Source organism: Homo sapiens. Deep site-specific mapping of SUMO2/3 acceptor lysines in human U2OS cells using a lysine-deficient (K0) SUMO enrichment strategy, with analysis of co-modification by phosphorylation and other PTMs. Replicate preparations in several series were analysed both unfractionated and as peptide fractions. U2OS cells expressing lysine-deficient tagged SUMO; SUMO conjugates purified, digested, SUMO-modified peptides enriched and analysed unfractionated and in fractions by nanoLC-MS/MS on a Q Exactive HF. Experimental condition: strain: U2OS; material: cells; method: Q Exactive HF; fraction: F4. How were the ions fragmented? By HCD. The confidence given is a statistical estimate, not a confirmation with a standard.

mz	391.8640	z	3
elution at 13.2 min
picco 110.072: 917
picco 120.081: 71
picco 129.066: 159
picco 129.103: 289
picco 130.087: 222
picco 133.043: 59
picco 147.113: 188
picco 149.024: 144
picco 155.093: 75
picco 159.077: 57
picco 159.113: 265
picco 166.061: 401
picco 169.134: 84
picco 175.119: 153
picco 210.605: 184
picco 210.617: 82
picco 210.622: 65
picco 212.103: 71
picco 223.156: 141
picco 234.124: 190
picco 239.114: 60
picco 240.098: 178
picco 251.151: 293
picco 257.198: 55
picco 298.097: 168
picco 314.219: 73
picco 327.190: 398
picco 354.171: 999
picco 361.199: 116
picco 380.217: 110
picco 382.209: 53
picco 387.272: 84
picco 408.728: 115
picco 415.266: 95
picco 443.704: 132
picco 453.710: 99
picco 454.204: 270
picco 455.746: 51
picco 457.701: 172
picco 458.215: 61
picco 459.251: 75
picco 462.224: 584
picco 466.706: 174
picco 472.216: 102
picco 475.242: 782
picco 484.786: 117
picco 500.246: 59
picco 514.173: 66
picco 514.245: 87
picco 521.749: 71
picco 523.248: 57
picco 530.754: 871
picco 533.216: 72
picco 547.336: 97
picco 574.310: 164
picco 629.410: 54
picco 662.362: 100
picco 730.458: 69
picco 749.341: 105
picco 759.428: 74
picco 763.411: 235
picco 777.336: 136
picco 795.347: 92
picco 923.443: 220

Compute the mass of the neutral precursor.
Subtract 1.00728 from the m/z and multiply the result by 3: 1172.570 Da.

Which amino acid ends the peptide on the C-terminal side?
Lysine, i.e. K.

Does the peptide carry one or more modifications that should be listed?
Yes. The peptide carries the following: carbamidomethylation on C3.

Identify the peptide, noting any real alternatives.
IHC[Carbamidomethyl]TDRPFK
Reliability: 0.90
Also possible: n/a

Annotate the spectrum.
110.07: immonium H, 120.08: immonium F, 129.10: y(1)-H2O+, 130.09: y(1)-NH3+, 133.04: immonium C(cam), 147.11: y(1)+, 223.16: a(2)+, 251.15: b(2)+, 354.17: y(8)+++, 382.21: y(6)++, 453.71: y(7)-NH3++, 462.22: y(7)++, 514.17: HC[Carbamidomethyl]TD internal, 514.25: b(8)++, 521.75: y(8)-H2O++, 530.75: y(8)++, 533.22: C[Carbamidomethyl]TDR internal, 547.34: y(4)+, 662.36: y(5)+, 763.41: y(6)+, 923.44: y(7)+